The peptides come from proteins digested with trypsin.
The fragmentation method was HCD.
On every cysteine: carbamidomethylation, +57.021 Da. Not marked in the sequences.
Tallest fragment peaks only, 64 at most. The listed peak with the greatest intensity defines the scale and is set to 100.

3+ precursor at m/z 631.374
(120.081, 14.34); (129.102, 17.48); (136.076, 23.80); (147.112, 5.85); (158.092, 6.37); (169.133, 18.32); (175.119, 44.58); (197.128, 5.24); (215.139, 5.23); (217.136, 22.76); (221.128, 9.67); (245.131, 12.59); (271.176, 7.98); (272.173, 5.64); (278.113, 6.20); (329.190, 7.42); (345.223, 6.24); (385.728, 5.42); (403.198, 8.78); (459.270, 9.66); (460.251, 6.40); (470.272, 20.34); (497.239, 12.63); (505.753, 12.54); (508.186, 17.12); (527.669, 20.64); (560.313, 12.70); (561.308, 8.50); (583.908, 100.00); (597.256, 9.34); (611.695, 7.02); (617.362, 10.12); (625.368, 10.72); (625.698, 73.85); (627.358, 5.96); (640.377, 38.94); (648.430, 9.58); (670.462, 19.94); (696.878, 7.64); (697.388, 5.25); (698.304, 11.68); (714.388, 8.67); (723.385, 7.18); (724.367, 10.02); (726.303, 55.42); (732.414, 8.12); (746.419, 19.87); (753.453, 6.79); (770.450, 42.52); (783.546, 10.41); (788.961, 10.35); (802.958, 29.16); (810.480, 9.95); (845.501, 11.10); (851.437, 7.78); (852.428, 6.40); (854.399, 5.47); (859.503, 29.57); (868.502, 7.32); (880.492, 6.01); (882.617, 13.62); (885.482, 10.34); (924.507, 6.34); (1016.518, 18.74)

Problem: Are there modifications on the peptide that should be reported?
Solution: Yes - cyclisation to pyroglutamate on the N-terminus.

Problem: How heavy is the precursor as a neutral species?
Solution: (m/z − 1.00728) × 3 = 1891.100 Da.

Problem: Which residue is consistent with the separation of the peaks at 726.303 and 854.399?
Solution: Gap of 128.096 observed, consistent with residue mass 128.095 for lysine (K).

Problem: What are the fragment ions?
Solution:
- y1, 175.119
- y6, 670.462
- y7, 783.546
- y8, 882.617
- y10++, 583.908
- y11++, 648.430
- y13+++, 527.669
- b5, 597.256
- b6, 726.303
- b7, 854.399
- b8++, 505.753
- b12++, 696.878
- b13++, 746.419
- b14++, 802.958
- b15++, 859.503
- y1-NH3, 158.092
- y2-NH3, 271.176
- b8-NH3++, 497.239
- prec-H2O+++, 625.368
- prec-NH3+++, 625.698

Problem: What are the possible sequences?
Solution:
* [Gln->pyro-Glu]-QAEREEKRVLGLVLLR, very high